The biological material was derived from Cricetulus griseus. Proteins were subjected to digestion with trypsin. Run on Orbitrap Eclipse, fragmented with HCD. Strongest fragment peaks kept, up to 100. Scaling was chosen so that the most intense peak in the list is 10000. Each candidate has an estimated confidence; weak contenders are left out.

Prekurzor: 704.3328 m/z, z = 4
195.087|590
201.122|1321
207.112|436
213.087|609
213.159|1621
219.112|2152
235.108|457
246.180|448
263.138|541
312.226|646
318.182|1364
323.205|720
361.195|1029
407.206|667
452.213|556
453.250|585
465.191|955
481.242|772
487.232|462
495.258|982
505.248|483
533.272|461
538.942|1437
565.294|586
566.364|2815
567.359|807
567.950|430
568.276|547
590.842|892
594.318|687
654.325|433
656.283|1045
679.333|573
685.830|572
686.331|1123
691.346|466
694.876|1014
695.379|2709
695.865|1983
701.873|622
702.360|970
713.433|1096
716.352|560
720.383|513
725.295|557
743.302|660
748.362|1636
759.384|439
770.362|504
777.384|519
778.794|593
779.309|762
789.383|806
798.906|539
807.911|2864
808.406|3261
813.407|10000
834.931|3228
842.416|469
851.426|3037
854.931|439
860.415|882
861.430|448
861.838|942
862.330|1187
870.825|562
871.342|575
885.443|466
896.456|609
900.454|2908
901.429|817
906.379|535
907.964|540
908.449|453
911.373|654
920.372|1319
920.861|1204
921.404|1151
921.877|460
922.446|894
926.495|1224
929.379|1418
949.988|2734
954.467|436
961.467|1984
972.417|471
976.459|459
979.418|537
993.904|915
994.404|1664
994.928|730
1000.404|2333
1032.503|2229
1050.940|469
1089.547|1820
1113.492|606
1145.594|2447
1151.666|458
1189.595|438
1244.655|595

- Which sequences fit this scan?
  GHSTC(+57.02)LSEGALSPDGTVLATASHDGFVK
Match confidence: near certain

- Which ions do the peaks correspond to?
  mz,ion
195.087,b2
246.180,y2
465.191,b9++
481.242,y9++
538.942,y16+++
565.294,y5
567.950,y17+++
656.283,b6
691.346,y21+++
701.873,y14++
702.360,y6
725.295,b7-H2O
743.302,b7
759.384,y15++
789.383,y7
798.906,y16-H2O++
807.911,y16++
808.406,y16++ isotope
842.416,y8-H2O
851.426,y17++
860.415,y8
907.964,y18++
911.373,b9-H2O
929.379,b9
961.467,y9
972.417,a10
1000.404,b10
1032.503,y10
1113.492,b11
1145.594,y11
1244.655,y12
Probable co-eluting peptide: FAVYLPPQAESGK/2 at m/z 703.87, with b2 219.112, b3 318.182, y7 716.352, y8 813.407, y9 926.495, y10 1089.547